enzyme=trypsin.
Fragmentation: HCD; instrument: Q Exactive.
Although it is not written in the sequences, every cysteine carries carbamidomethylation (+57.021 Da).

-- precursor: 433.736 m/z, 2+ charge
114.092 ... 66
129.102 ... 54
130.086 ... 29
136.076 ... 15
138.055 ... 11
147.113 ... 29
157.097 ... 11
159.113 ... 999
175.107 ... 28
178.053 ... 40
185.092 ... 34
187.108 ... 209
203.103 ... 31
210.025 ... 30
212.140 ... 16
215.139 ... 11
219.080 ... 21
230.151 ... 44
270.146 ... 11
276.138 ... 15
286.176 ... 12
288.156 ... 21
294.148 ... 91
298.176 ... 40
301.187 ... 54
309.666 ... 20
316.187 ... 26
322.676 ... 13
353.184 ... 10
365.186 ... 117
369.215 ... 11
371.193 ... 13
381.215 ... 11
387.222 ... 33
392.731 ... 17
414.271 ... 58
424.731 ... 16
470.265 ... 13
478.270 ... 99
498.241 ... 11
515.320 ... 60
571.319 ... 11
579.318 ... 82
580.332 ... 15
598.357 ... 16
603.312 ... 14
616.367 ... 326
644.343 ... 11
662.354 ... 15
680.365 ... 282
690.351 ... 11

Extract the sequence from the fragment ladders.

With a charge of 2+, the precursor at m/z 433.736 amounts to 865.457 Da as a neutral molecule.

y ladder, starting at 19.018 for water plus a proton, read from the C-terminus:
y1 147.113: +128.095 = K
y2 294.148: +147.035 = M(+15.99)
y3 365.186: +71.038 = A
y4 478.270: +113.084 = L/I
y5 579.318: +101.048 = T
y6 680.365: +101.047 = T
Spacing between the final y ion and MH+: 186.10 = a mass that would fit S + V

b ions, from the N-terminus, starting at a proton (1.007):
b2 187.108: +186.101 = a mass that would fit S + V
b3 288.156: +101.048 = T

These steps get as far as <gap 186.101>TTLAM(+15.99)K, leaving the gaps open. Mass does not tell L from I, so L stands for either.

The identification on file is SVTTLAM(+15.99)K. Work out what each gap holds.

SV weighs 186.100, for the gap of 186.101.
Its calculated mass is 865.458 Da, and the precursor gives 865.457.

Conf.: 0.99
What each peak is: y(1)-H2O = 129.102, y(1)-NH3 = 130.086, y(1) = 147.113, a(2) = 159.113, internal-TT-CO = 175.107, internal-TT-H2O = 185.092, b(2) = 187.108, internal-TT = 203.103, internal-TL = 215.139, internal-AM(+15.99) = 219.080, y(2)-CH4SO = 230.151, b(3)-H2O = 270.146, y(2)-H2O = 276.138, internal-TLA = 286.176, b(3) = 288.156, y(2) = 294.148, internal-TTL-H2O = 298.176, y(3)-CH4SO = 301.187, internal-TTL = 316.187, y(3) = 365.186, b(4)-H2O = 371.193, y(7)-H2O(2+) = 381.215, internal-TTLA = 387.222, y(4)-CH4SO = 414.271, precursor-H2O(2+) = 424.731, y(4) = 478.270, y(5)-CH4SO = 515.320, y(5) = 579.318, y(6)-CH4SO = 616.367, y(6)-H2O = 662.354, y(6) = 680.365